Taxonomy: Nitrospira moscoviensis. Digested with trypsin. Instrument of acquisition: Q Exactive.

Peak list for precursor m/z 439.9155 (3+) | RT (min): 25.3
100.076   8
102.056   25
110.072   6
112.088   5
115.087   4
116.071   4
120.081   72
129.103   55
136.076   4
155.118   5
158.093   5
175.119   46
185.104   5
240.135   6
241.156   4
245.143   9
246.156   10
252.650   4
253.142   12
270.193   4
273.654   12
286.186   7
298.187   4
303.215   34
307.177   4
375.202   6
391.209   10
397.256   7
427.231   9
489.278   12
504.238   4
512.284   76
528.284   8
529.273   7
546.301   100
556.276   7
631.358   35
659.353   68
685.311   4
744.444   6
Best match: (fo)-VLRDFIGGEKR
Reliability: probable
Molecular formula: C58H96N18O17
Precursor mass error: +3.5 ppm
Share of listed intensity explained: 76%
Cleavages seen: 8 of 10
Neutral mass: 1316.725 Da
Residues the ladder does not order: V1-L2, G8-E9
What each peak is: a1 = 100.076, immonium E = 102.056, immonium R-NH3 = 112.088, immonium F = 120.081, y1-NH3 = 158.093, y1 = 175.119, b2 = 241.156, y4(2+) = 245.143, int LR = 270.193, y5(2+) = 273.654, y2-NH3 = 286.186, y2 = 303.215, int FIGG = 375.202, b3 = 397.256, y4 = 489.278, b4 = 512.284, y5-NH3 = 529.273, y5 = 546.301, a5 = 631.358, b5 = 659.353